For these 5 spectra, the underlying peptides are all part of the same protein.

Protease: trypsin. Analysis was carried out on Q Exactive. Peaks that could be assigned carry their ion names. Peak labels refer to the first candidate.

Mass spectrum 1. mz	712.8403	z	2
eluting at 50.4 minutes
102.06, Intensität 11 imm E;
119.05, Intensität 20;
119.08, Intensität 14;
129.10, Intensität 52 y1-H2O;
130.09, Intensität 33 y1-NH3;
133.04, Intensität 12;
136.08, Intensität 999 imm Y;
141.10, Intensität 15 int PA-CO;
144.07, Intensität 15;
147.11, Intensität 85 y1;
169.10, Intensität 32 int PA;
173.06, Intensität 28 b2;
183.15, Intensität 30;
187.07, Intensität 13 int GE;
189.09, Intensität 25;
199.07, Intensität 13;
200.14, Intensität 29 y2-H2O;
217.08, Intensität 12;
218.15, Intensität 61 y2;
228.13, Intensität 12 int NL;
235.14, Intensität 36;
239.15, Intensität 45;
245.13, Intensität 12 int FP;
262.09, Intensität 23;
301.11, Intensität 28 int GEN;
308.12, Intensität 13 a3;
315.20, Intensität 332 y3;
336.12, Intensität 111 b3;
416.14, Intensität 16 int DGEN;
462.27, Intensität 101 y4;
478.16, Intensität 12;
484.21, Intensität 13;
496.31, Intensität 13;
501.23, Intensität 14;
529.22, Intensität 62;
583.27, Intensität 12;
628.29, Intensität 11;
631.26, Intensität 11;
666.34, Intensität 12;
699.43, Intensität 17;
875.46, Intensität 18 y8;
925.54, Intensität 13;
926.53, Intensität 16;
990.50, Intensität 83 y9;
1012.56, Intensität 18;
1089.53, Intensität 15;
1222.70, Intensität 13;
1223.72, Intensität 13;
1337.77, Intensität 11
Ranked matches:
1. DGYVDGENLFPAK (confidence 0.99)

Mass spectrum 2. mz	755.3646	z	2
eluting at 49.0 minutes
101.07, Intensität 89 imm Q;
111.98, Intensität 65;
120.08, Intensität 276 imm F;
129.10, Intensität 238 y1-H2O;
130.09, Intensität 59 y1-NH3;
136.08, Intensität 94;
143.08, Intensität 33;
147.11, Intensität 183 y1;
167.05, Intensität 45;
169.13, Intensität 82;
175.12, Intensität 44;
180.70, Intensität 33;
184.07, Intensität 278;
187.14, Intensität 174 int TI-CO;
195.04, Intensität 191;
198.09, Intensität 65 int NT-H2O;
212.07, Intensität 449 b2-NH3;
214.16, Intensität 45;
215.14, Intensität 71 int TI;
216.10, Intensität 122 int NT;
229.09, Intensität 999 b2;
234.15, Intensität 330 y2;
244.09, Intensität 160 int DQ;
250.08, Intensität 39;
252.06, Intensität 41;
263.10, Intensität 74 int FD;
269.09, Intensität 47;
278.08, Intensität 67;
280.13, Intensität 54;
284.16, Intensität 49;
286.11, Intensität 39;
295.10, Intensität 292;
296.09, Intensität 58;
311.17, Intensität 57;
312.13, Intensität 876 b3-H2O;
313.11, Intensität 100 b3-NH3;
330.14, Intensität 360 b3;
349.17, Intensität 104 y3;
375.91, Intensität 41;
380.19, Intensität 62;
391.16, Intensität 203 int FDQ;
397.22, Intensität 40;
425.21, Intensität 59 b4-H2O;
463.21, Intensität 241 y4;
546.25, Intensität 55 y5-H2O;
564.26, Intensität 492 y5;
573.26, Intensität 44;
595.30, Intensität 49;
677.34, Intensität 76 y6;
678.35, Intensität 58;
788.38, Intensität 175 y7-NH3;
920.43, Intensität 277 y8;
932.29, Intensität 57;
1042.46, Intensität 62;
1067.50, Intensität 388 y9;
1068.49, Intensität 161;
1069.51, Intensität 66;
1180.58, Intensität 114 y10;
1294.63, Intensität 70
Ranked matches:
1. NNTIFDQLTNDSK (confidence 0.99)

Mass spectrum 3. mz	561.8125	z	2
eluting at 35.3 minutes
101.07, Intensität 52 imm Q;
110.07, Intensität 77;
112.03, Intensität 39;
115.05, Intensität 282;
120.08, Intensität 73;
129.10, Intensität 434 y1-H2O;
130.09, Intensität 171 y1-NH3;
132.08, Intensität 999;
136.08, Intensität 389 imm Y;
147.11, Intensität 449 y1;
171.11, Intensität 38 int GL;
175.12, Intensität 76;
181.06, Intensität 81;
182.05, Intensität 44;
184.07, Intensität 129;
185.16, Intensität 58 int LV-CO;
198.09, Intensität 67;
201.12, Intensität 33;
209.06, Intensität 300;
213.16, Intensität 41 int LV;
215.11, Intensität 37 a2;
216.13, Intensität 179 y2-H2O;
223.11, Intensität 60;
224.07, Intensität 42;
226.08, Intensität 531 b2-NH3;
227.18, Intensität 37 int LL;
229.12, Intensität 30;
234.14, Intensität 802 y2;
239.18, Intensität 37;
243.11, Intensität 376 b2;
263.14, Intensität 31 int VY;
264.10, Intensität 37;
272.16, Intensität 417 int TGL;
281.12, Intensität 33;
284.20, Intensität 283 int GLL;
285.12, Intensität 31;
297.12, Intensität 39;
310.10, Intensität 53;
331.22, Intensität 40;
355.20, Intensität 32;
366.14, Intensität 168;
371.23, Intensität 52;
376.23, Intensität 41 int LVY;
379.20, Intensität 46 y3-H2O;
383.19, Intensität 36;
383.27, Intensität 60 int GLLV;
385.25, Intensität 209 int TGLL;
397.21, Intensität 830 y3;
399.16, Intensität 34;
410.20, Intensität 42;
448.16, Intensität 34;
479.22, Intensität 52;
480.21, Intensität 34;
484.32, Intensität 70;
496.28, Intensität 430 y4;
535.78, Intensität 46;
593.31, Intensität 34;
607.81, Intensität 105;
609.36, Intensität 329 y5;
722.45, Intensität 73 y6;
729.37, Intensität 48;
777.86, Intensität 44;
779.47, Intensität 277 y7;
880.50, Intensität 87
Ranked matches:
1. NQTGLLVYSK (confidence 0.99)

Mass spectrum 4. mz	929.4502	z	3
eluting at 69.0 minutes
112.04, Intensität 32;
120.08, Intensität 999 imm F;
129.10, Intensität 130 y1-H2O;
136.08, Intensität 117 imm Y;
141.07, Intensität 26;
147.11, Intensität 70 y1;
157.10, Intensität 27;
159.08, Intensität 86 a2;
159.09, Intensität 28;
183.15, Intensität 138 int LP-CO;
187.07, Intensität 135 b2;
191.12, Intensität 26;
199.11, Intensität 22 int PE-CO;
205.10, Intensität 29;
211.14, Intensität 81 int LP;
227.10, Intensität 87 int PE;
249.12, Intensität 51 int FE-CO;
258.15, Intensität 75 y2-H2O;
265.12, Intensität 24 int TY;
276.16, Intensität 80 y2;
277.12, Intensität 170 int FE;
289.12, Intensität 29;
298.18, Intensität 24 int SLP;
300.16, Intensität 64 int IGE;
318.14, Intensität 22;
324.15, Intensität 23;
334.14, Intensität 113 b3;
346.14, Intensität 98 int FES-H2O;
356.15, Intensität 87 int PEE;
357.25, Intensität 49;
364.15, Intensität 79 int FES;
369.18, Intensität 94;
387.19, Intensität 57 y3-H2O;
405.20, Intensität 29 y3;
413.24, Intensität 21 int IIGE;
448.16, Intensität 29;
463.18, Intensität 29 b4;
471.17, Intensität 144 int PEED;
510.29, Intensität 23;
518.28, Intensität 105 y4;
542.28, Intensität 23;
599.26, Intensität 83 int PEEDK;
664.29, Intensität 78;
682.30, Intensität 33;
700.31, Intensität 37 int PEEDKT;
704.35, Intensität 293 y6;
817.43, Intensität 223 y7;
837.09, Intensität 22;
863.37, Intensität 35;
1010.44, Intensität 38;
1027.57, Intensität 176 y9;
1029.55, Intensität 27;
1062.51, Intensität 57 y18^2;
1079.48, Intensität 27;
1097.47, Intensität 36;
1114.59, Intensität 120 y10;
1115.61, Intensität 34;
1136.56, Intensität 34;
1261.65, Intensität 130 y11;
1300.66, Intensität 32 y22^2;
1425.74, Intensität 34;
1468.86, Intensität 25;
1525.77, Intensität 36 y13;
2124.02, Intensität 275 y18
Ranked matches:
1. DAFESLPEEDKTYFSPIIGELEEK (confidence 0.99)

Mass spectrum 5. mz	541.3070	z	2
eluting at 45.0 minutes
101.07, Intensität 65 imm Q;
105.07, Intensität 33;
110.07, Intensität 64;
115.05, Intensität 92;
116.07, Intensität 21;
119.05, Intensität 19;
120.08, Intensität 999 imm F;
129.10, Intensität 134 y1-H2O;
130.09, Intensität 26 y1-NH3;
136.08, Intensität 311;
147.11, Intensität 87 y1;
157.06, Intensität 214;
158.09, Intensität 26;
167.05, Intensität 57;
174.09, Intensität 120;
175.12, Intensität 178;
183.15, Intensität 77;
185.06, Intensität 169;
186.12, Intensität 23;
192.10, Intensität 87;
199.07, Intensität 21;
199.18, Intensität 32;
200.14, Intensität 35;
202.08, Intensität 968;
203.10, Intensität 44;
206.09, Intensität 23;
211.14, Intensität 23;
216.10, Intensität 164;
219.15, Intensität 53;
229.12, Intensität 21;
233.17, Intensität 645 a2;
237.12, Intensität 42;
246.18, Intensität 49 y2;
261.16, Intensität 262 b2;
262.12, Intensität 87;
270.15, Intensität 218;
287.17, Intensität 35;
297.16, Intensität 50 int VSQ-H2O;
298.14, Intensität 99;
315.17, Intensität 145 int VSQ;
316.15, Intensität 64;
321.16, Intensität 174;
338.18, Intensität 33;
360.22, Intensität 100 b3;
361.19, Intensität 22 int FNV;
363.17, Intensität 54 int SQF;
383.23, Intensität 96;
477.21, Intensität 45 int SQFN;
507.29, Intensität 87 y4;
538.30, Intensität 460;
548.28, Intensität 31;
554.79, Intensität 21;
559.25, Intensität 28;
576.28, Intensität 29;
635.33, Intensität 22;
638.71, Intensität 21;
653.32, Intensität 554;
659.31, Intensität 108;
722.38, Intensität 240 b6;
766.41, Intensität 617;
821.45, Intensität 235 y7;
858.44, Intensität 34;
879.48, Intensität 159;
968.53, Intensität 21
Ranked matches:
1. LFVSQFNVK (confidence 0.99)

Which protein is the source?
Lipoprotein (TPE_0614, S5ZSP2, Treponema pedis).

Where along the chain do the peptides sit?
NNTIFDQLTNDSK (97-109), DAFESLPEEDKTYFSPIIGELEEK (221-244), LFVSQFNVK (263-271), NQTGLLVYSK (288-297), DGYVDGENLFPAK (382-394).

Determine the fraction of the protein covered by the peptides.
69 of the 434 residues, or 16%.